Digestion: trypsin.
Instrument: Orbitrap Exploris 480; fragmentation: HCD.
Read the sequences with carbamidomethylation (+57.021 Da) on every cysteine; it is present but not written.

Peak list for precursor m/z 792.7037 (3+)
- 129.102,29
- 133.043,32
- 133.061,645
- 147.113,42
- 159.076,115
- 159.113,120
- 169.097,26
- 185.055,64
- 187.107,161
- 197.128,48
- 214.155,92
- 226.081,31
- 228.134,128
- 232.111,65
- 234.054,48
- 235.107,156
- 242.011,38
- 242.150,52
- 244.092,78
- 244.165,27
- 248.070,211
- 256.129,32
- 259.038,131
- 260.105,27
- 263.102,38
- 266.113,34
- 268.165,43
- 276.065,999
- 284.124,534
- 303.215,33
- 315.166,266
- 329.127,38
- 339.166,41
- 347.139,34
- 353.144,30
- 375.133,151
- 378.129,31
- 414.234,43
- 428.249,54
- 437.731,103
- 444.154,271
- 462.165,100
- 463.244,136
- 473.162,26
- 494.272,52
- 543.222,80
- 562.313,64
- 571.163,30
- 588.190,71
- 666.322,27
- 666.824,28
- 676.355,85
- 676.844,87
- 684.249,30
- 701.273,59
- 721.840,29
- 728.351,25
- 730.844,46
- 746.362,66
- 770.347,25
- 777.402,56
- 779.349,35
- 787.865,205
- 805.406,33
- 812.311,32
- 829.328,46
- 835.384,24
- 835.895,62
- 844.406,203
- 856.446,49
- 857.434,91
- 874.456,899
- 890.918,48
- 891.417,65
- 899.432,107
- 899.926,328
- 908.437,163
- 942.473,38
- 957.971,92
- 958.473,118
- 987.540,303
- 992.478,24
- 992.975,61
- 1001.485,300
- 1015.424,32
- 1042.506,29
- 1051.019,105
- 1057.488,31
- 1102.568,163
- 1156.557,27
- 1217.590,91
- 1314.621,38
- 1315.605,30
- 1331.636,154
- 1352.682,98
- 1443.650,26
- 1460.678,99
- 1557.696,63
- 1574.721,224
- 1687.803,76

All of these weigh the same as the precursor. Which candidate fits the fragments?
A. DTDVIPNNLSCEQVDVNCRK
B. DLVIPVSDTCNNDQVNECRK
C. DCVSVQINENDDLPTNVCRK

Result: C, DCVSVQINENDDLPTNVCRK.

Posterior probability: 0.99
Peak annotations: b2 at 276.065 | y7 at 874.456 | y15-NH3++ at 899.926 | y8 at 987.540 | y17++ at 1001.485 | b4-H2O at 444.154 | int SVQ at 315.166 | y13 at 1574.721 | a2 at 248.070 | y13++ at 787.865 | y14++ at 844.406 | y9 at 1102.568 | y15++ at 908.437 | int VS at 187.107 | y11 at 1331.636 | b3 at 375.133 | y3 at 463.244 | int VQ at 228.134 | int VS-CO at 159.113 | y16++ M+1 at 958.473 | y15-H2O++ at 899.432 | y18++ at 1051.019 | y7++ at 437.731 | b4 at 462.165 | y12 at 1460.678 | int QI-CO at 214.155 | y16++ at 957.971 | y7-NH3 at 857.434 | y10 at 1217.590 | y5 at 676.355 | b5-H2O at 543.222 | int NE at 244.092 | y14 at 1687.803 | int CV-CO at 232.111 | y4 at 562.313 | y13-NH3 at 1557.696 | y14-NH3++ at 835.895 | y17-NH3++ at 992.975 | y6 at 777.402 | int SVQI at 428.249 | int QI at 242.150 | y8++ at 494.272 | y7-H2O at 856.446 | y12++ at 730.844 | int VSVQ at 414.234 | y1 at 147.113 | y11-NH3 at 1314.621 | y13-NH3++ at 779.349 | a3 at 347.139 | y2 at 303.215 | C(cam) immonium at 133.043 | int NE-H2O at 226.081 | y1-H2O at 129.102 | y12-H2O++ at 721.840 | y18-NH3++ at 1042.506 | y11++ M+1 at 666.824 | int CV at 260.105 | y11++ at 666.322 | y12-NH3 at 1443.650 | int VS-H2O at 169.097 | int NEND at 473.162 | int PTNVCR at 728.351 | y17-H2O++ at 992.478